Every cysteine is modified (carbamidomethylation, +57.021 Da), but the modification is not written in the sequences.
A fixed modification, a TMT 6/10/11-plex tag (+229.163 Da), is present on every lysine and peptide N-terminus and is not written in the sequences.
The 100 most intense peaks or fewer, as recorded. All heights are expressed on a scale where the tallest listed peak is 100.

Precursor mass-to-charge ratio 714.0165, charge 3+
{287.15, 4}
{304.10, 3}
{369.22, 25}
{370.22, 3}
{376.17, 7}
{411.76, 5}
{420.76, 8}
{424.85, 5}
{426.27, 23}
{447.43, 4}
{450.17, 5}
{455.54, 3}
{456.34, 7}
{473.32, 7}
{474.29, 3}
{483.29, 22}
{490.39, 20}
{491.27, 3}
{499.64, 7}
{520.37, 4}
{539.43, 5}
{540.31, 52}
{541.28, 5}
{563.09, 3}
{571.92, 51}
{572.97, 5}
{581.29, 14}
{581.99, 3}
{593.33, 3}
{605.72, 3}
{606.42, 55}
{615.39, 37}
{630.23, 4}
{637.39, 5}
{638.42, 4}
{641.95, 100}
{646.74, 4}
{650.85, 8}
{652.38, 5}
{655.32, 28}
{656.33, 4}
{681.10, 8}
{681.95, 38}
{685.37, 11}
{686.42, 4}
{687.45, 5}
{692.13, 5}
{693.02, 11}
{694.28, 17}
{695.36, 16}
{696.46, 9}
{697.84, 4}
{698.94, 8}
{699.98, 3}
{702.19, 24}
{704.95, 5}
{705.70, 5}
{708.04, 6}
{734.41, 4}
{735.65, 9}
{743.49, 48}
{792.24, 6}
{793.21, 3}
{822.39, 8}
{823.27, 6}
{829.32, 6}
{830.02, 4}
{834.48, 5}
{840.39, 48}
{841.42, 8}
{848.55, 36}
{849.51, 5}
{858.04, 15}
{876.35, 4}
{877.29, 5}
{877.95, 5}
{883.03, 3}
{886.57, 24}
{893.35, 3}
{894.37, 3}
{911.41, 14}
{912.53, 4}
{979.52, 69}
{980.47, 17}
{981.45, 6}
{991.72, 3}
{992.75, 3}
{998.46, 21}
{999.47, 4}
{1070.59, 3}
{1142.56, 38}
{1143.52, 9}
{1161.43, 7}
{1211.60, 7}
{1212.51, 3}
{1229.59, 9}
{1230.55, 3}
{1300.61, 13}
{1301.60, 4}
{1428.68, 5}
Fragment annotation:
369.22,y3
370.22,y3 13C
420.76,y9(2+)
426.27,y4
456.34,y10(2+)
483.29,y5
490.39,b7(2+)
540.31,y6
541.28,y6 13C
571.92,b8(2+)
581.29,y12(2+)
606.42,b9-18(2+)
615.39,b9(2+)
641.95,b10-18(2+)
646.74,y13(2+)
650.85,b10(2+)
655.32,y7
656.33,y7 13C
685.37,b5
686.42,b5 13C
694.28,y8-18
743.49,b12(2+)
840.39,y9
841.42,y9 13C
848.55,b6
849.51,b6 13C
858.04,b15(2+)
886.57,b16(2+)
911.41,y10
912.53,y10 13C
979.52,b7
980.47,b7 13C
998.46,y11
999.47,y11 13C
1142.56,b8
1143.52,b8 13C
1211.60,b9-18
1212.51,b9-18 13C
1229.59,b9
1230.55,b9 13C
1300.61,b10
1301.60,b10 13C
1428.68,b11
Best candidate: LGGLDYMYSAQGN[Deamidated]GGGPPR
Posterior probability: 0.98
Modified residues: deamidation on N13
Monoisotopic mass: 2139.0258 Da
Precursor error: +0.9 ppm
Intensity explained: 72%
Cleavages seen: 12 of 18
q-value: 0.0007
Protein's organism: Homo sapiens
Measured neutral mass: 2139.028 Da
Residues the ladder does not order: L1-D5, P17-R19

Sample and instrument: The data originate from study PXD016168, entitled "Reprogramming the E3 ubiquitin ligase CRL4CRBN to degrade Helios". This one is from Homo sapiens. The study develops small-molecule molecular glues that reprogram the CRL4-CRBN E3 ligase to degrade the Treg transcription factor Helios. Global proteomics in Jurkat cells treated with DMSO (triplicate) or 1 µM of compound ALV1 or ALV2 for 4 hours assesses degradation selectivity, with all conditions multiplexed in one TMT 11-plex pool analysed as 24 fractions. Sample conditions: run type: fraction series; strain: Jurkat; material: cells; health: T-cell acute lymphoblastic leukemia cell line; time: 4 hours; tmt channels: vehicle (DMSO) x3, ALV1 1 µM, ALV2 1 µM; fraction: 2. Cleavage enzyme: trypsin. How were the spectra acquired? On Orbitrap Fusion Lumos, using CID. Low-resolution MS/MS; allow 0.5 m/z on fragment masses.